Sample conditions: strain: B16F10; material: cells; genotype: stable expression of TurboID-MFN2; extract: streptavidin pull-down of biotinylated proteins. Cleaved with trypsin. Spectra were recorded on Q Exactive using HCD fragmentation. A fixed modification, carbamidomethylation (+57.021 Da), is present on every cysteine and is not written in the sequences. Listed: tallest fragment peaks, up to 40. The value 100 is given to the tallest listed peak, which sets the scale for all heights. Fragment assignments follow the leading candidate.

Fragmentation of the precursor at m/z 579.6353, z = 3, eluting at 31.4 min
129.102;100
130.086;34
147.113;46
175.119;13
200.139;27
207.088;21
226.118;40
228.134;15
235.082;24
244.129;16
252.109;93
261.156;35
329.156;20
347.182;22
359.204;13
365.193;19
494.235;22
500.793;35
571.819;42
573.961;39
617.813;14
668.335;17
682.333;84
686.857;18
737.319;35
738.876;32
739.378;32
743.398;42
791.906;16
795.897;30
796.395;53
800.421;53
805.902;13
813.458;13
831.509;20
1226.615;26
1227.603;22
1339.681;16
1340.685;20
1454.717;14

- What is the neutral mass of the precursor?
  Mass (neutral) 1735.884 Da, computed as (m/z − 1.00728) × 3.

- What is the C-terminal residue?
  The residue is lysine (K).

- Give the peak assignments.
  147.113 y1+ +K
261.156 y2+ +N
500.793 y8++
686.857 y11++ +EQD
743.398 y12++ +L
800.421 y13++ +N
252.109 b2+ +HN
365.193 b3+ +L
494.235 b4+ +E
737.319 b6+ +QD
617.813 b10++
682.333 b11++ +E
738.876 b12++ +L
795.897 b13++ +N
129.102 y1-H2O+
130.086 y1-NH3+
244.129 y2-NH3+
791.906 y13-NH3++
235.082 b2-NH3+
347.182 b3-H2O+
573.961 precursor-NH3+++
200.139 int(NL-CO)
228.134 int(NL)
739.378 b12++ isotope
796.395 b13++ isotope

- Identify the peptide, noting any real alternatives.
  HNLEQDLVREELNK - 99%